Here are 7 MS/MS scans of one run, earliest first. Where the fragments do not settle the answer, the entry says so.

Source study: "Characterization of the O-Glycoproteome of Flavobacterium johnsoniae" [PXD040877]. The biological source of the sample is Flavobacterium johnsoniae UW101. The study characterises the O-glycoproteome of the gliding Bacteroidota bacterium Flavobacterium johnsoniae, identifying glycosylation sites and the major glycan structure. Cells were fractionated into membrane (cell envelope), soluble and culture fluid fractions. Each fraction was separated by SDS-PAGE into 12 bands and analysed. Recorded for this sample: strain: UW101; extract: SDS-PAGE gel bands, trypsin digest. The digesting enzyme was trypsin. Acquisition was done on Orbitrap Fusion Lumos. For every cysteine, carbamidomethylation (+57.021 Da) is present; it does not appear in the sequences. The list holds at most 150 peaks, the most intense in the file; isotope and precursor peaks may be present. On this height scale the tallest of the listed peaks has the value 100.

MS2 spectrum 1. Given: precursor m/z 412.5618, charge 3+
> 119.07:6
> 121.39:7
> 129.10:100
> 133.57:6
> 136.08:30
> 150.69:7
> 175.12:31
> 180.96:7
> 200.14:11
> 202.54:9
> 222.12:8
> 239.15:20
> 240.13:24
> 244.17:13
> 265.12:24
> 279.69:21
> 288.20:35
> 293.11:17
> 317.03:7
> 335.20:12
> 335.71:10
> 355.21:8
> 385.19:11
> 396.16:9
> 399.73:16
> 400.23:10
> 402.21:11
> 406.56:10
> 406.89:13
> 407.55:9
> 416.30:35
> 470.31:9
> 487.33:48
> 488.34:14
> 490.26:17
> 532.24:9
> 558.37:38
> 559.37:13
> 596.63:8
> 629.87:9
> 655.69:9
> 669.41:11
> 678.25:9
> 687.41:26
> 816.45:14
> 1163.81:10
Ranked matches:
1. QKYEEAAKLR | almost certain, 99%
Fragment assignments: 136.08 is imm. Y, 175.12 is y1, 200.14 is y3-NH3++, 239.15 is b2-H2O, 240.13 is b2-NH3, 244.17 is y4++, 265.12 is internal YE-CO, 279.69 is y5++, 288.20 is y2, 293.11 is internal YE, 335.20 is y6-H2O++, 335.71 is y6-H2O++ 13C, 399.73 is y7-H2O++, 400.23 is y7-H2O++ 13C, 402.21 is b3-H2O, 406.56 is precursor-H2O+++, 406.89 is precursor-NH3+++, 416.30 is y3, 470.31 is y4-NH3, 487.33 is y4, 488.34 is y4 13C, 490.26 is y8++, 532.24 is b4-NH3, 558.37 is y5, 559.37 is y5 13C, 669.41 is y6-H2O, 687.41 is y6, 816.45 is y7

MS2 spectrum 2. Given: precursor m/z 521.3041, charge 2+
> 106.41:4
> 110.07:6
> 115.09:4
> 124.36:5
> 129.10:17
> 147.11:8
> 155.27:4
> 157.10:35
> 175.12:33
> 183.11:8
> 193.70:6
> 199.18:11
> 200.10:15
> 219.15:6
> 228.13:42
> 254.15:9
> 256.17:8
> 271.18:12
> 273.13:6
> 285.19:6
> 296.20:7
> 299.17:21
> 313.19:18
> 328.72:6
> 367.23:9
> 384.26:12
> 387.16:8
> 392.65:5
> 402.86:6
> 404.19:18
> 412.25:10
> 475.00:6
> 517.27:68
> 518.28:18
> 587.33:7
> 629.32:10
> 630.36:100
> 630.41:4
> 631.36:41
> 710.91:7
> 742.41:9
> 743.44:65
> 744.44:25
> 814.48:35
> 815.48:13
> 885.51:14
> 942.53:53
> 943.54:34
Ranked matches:
1. VGAALIINDR | almost certain, 99%
Fragment assignments: 129.10 is a2, 157.10 is b2, 175.12 is y1, 200.10 is internal GAA, 228.13 is b3, 256.17 is internal AAL, 271.18 is a4, 299.17 is b4, 313.19 is internal GAAL, 384.26 is a5, 387.16 is y3-NH3, 404.19 is y3, 412.25 is b5, 517.27 is y4, 518.28 is y4 13C, 630.36 is y5, 631.36 is y5 13C, 743.44 is y6, 744.44 is y6 13C, 814.48 is y7, 815.48 is y7 13C, 885.51 is y8, 942.53 is y9, 943.54 is y9 13C

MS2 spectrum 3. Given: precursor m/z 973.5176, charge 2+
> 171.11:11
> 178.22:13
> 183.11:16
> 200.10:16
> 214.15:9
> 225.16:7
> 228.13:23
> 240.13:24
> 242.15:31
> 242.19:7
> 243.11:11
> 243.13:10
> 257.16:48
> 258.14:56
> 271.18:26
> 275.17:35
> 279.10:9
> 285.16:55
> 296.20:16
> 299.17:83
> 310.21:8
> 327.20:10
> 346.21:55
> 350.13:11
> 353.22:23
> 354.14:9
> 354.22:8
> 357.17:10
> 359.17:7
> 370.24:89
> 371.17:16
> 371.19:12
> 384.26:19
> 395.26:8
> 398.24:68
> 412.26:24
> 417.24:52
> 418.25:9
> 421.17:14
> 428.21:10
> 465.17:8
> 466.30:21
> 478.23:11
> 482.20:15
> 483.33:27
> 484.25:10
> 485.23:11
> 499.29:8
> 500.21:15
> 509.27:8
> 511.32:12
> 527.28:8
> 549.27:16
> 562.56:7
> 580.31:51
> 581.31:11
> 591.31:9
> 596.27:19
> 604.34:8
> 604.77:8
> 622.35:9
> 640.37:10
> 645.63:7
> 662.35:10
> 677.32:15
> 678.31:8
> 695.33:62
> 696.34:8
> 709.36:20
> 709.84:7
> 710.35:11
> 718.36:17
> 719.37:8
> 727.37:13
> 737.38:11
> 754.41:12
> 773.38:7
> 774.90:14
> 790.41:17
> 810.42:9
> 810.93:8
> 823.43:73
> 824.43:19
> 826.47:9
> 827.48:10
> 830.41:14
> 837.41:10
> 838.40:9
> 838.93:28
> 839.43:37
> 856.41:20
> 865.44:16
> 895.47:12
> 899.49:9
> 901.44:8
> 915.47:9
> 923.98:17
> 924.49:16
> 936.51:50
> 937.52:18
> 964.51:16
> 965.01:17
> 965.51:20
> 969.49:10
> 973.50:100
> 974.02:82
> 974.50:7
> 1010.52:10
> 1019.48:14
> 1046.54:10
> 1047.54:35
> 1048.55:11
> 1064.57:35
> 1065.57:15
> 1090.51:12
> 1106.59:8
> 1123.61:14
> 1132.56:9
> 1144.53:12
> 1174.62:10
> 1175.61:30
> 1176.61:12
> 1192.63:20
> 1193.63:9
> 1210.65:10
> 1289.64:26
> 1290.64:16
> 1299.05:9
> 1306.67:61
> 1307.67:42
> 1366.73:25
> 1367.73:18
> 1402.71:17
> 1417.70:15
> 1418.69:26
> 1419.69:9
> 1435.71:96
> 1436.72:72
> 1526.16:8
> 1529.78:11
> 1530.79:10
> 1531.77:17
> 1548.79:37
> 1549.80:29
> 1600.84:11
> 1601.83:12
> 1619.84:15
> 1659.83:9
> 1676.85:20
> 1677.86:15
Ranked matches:
1. VGIGAIENQQLKDYAAQK | almost certain, 99%
Fragment assignments: 171.11 is internal GI, 200.10 is internal AQ, 214.15 is internal QL-CO, 228.13 is internal GIG, 242.15 is internal QL, 242.19 is a3, 243.11 is internal NQ, 243.13 is internal IE, 257.16 is y2-H2O, 258.14 is y2-NH3, 275.17 is y2, 279.10 is internal DY, 299.17 is internal GIGA, 327.20 is b4, 346.21 is y3, 350.13 is internal DYA, 357.17 is internal IEN, 370.24 is a5, 371.17 is internal NQQ, 371.19 is internal GAIE, 398.24 is b5, 417.24 is y4, 418.25 is y4 13C, 421.17 is internal DYAA, 428.21 is internal AIEN, 478.23 is internal KDYA, 483.33 is a6, 484.25 is internal NQQL, 485.23 is internal IENQ, 500.21 is internal ENQQ, 511.32 is b6, 580.31 is y5, 581.31 is y5 13C, 622.35 is b7-H2O, 640.37 is b7, 677.32 is y6-H2O, 678.31 is y6-NH3, 695.33 is y6, 696.34 is y6 13C, 709.36 is y12-H2O++, 709.84 is y12-NH3++, 718.36 is y12++, 737.38 is b8-NH3, 754.41 is b8, 774.90 is y13++, 810.42 is y14++, 810.93 is y14++ 13C, 823.43 is y7, 824.43 is y7 13C, 830.41 is y15-NH3++, 838.93 is y15++, 839.43 is y15++ 13C, 865.44 is b9-NH3, 895.47 is y16++, 915.47 is y17-NH3++, 923.98 is y17++, 924.49 is y17++ 13C, 936.51 is y8, 937.52 is y8 13C, 964.51 is precursor-H2O++, 965.01 is precursor-H2O++ 13C, 965.51 is precursor-H2O++ 13C2, 1010.52 is b10, 1047.54 is y9-NH3, 1048.55 is y9-NH3 13C, 1064.57 is y9, 1065.57 is y9 13C, 1106.59 is b11-NH3, 1123.61 is b11, 1174.62 is y10-H2O, 1175.61 is y10-NH3, 1176.61 is y10-NH3 13C, 1192.63 is y10, 1193.63 is y10 13C, 1289.64 is y11-NH3, 1290.64 is y11-NH3 13C, 1306.67 is y11, 1307.67 is y11 13C, 1366.73 is b13, 1367.73 is b13 13C, 1417.70 is y12-H2O, 1418.69 is y12-NH3, 1419.69 is y12-NH3 13C, 1435.71 is y12, 1436.72 is y12 13C, 1531.77 is y13-NH3, 1548.79 is y13, 1549.80 is y13 13C, 1600.84 is b15, 1601.83 is y14-H2O, 1619.84 is y14, 1659.83 is y15-NH3, 1676.85 is y15, 1677.86 is y15 13C

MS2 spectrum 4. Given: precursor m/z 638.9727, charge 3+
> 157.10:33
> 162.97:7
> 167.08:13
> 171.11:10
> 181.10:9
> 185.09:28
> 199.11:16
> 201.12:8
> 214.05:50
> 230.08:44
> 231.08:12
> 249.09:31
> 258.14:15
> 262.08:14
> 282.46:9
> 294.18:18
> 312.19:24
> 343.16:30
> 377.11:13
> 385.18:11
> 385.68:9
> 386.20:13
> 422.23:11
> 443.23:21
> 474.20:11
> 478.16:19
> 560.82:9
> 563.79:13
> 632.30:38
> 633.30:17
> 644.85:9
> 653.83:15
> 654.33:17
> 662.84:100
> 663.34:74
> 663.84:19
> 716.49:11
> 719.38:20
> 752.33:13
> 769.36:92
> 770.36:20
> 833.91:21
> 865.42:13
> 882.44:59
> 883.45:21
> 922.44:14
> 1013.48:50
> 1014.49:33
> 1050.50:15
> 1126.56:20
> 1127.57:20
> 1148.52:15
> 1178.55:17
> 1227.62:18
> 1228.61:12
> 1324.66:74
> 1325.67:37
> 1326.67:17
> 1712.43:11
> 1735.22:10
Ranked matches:
1. TM[Oxidation]NDLPTLMLHNDQQK | almost certain, 99%
Fragment assignments: 171.11 is internal PT-CO, 181.10 is internal PT-H2O, 185.09 is b2-CH4SO, 199.11 is internal PT, 230.08 is internal ND, 231.08 is internal ND 13C, 249.09 is b2, 258.14 is y2-NH3, 262.08 is internal M[Oxidation]N, 294.18 is internal LPT-H2O, 312.19 is internal LPT, 343.16 is internal NDL, 377.11 is internal M[Oxidation]ND, 385.18 is y6++, 385.68 is y6++ 13C, 386.20 is y3-NH3, 443.23 is internal PTLM, 478.16 is b4, 563.79 is y9++, 632.30 is y5, 633.30 is y5 13C, 653.83 is y11-H2O++, 654.33 is y11-H2O++ 13C, 662.84 is y11++, 663.34 is y11++ 13C, 663.84 is y11++ 13C2, 719.38 is y12++, 752.33 is y6-NH3, 769.36 is y6, 770.36 is y6 13C, 833.91 is y14++, 865.42 is y7-NH3, 882.44 is y7, 883.45 is y7 13C, 1013.48 is y8, 1014.49 is y8 13C, 1126.56 is y9, 1227.62 is y10, 1324.66 is y11, 1325.67 is y11 13C, 1326.67 is y11 13C2

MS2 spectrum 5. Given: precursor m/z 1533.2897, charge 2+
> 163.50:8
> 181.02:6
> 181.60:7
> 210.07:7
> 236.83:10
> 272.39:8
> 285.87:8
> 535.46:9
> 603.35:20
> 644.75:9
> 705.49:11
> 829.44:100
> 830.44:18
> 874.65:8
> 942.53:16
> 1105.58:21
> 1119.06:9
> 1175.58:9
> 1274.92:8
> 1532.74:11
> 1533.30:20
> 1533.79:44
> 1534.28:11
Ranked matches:
1. VEGKENKNIYSGTIQEGIYLPEGGTIQK | about even, 60%
2. another sequence or form | about even, 40%
Fragment assignments: 603.35 is y6, 829.44 is y8, 830.44 is y8 13C, 942.53 is y9, 1105.58 is y10, 1119.06 is b20++, 1533.30 is precursor++, 1533.79 is precursor++ 13C, 1534.28 is precursor++ 13C2

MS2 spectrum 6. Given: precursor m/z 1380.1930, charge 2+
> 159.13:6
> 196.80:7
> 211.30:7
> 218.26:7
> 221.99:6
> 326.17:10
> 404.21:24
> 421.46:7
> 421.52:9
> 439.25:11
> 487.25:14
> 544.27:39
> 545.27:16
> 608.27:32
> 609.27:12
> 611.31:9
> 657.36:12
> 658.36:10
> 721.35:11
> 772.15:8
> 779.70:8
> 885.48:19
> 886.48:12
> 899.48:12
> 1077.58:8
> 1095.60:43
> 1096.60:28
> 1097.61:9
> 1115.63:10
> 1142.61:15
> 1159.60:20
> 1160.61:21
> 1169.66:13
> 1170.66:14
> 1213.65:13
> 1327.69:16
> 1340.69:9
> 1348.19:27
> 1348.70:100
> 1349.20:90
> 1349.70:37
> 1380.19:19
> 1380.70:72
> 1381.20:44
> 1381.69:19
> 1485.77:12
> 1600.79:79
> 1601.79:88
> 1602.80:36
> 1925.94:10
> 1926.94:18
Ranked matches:
1. GTVATGRIETGVANTGDPVEIIGM[Oxidation]GAEK | highly likely, 90%
Fragment assignments: 326.17 is internal PVE, 404.21 is y4, 439.25 is internal PVEI, 487.25 is b6, 544.27 is y6-CH4SO, 545.27 is y6-CH4SO 13C, 608.27 is y6, 609.27 is y6 13C, 657.36 is y7-CH4SO, 658.36 is y7-CH4SO 13C, 721.35 is y7, 885.48 is b9, 886.48 is b9 13C, 899.48 is y9-CH4SO, 1095.60 is y11-CH4SO, 1096.60 is y11-CH4SO 13C, 1097.61 is y11-CH4SO 13C2, 1142.61 is b12, 1159.60 is y11, 1160.61 is y11 13C, 1213.65 is b13, 1327.69 is b14, 1348.19 is precursor-CH4SO++, 1380.19 is precursor++, 1485.77 is b16, 1600.79 is b17, 1601.79 is b17 13C, 1602.80 is b17 13C2, 1925.94 is b20, 1926.94 is b20 13C

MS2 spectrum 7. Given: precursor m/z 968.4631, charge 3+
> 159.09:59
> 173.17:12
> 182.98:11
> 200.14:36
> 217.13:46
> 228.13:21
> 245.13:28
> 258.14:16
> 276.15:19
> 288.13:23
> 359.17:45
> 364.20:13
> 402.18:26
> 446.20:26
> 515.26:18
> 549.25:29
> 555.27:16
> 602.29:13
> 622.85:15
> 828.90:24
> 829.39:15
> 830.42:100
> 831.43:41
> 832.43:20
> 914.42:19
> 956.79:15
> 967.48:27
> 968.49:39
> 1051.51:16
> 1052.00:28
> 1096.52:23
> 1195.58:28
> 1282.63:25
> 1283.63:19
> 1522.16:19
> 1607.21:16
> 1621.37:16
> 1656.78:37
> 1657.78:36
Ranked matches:
1. WTNISSLPFNSPNYSVEHPALSADEK | highly likely, 90%
Fragment assignments: 159.09 is imm. W, 200.14 is internal NI-CO, 217.13 is internal PF-CO, 228.13 is internal NI, 245.13 is internal PF, 258.14 is y2-H2O, 276.15 is y2, 288.13 is b2, 359.17 is internal PFN, 402.18 is b3, 446.20 is internal PFNS, 515.26 is b4, 549.25 is y5, 602.29 is b5, 828.90 is y15++, 830.42 is y8, 831.43 is y8 13C, 832.43 is y8 13C2, 1051.51 is y19++, 1096.52 is y10, 1195.58 is y11, 1282.63 is y12, 1283.63 is y12 13C, 1656.78 is y15, 1657.78 is y15 13C